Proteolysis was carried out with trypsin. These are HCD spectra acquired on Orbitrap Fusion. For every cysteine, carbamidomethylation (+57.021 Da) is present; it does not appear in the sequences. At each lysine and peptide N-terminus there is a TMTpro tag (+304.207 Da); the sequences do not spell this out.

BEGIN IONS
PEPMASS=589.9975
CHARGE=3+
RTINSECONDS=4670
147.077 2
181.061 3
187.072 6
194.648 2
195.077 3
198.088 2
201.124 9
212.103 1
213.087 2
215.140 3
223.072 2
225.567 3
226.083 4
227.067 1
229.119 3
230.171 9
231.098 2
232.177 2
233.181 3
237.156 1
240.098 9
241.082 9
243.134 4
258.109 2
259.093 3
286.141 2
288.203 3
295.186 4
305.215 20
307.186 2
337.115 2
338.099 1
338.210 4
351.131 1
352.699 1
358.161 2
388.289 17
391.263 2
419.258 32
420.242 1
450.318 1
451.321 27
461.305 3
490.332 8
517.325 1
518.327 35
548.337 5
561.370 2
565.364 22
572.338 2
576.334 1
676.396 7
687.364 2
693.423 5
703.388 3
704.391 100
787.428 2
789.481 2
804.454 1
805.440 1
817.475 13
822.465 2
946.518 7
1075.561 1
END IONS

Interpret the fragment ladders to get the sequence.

Precursor neutral mass is 1766.971 Da (m/z 589.9975, charge state 3+).

y series, read from the C-terminus, starting from water plus a proton (19.018):
y1 451.321: +432.303 = K(+304.21)
y2 565.364: +114.043 = N
y3 693.423: +128.059 = Q
y4 822.465: +129.042 = E
From: last y ion; to: whole peptide (MH+); difference: 945.51 = residues left unassigned

Reading the b ions from the N-terminus, with a proton (1.007) as the start:
b1 419.258: +418.251 = N with the terminal +304.21
b2 518.327: +99.069 = V
b? 704.391: +186.064 = a gap (could be W, or A + D, or E + G, in either order)
b? 817.475: +113.084 = L/I
b? 946.518: +129.043 = E
b? 1075.561: +129.043 = E
Gap between the last b ion and the whole peptide (MH+, less water): 674.41 = residues left unassigned

The steps fix NV<186.064>LEEQNK, where a mass stands for residues that they leave open. Leu and Ile weigh the same, so both are written L.

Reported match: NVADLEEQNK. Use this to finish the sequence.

AD accounts for the 186.064 gap (calc. 186.064).
The peptide's calculated mass is 1766.966 Da.

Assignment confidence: almost certain, 99%
Labelled peaks:
- AD internal, 187.07
- DL-CO internal, 201.12
- LE-CO internal, 215.14
- DL internal, 229.12
- EE-CO internal, 231.10
- EQ-H2O internal, 240.10
- EE-H2O internal, 241.08
- LE internal, 243.13
- EQ internal, 258.11
- EE internal, 259.09
- VAD internal, 286.14
- whole tag, 305.22
- DLE internal, 358.16
- a1, 391.26
- b1, 419.26
- y1, 451.32
- a2, 490.33
- b2, 518.33
- y2-NH3, 548.34
- a3, 561.37
- y2, 565.36
- b3-NH3, 572.34
- y3-NH3, 676.40
- b4-NH3, 687.36
- y3, 693.42
- b4, 704.39
- a5, 789.48
- y4-H2O, 804.45
- y4-NH3, 805.44
- b5, 817.48
- y4, 822.47
- b6, 946.52
- b7, 1075.56